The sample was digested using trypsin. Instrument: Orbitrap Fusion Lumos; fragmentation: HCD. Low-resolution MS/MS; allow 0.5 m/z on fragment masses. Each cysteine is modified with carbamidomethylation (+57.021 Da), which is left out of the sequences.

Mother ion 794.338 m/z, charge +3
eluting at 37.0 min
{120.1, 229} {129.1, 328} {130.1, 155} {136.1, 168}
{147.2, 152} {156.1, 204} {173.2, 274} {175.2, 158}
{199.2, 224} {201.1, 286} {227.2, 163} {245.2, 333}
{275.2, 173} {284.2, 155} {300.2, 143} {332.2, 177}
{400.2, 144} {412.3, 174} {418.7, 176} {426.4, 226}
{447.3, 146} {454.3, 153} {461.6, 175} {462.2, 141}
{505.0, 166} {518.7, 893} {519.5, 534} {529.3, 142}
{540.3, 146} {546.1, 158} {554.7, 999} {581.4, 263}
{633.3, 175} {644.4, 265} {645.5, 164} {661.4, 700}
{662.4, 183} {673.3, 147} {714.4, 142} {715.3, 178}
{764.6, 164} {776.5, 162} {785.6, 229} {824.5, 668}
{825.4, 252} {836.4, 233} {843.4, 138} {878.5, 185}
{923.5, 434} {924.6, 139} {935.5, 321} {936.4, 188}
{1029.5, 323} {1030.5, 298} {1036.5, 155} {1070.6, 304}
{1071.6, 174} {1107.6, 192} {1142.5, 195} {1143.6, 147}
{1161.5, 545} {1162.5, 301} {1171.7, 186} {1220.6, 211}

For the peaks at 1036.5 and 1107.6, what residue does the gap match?
The gap amounts to 71.1; the matching residue is alanine (A) at residue mass 71.0.

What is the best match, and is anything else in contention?
SLFHNDHANALPEGYADEDEH (99%)

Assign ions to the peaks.
120.1 -> imm F, 136.1 -> imm Y, 156.1 -> y1, 173.2 -> a2, 201.1 -> b2, 300.2 -> b5 2+, 400.2 -> y3, 426.4 -> b7 2+, 518.7 -> b9 2+, 529.3 -> y4, 554.7 -> b10 2+, 581.4 -> b5-H2O or y10 2+, 633.3 -> y17 3+, 644.4 -> y5, 661.4 -> b18 3+, 673.3 -> y12 2+, 714.4 -> b6, 715.3 -> y6, 878.5 -> y7, 935.5 -> y8, 936.4 -> y8 iso1, 1036.5 -> b9, 1107.6 -> b10, 1161.5 -> y10, 1162.5 -> y10 iso1, 1220.6 -> b11

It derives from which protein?
Cytochrome c oxidase subunit (A0A913XKM1), residues 97 to 117.

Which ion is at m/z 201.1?
Ion b2 is the peak at m/z 201.1: the first 2 residues (SL), charge 1+.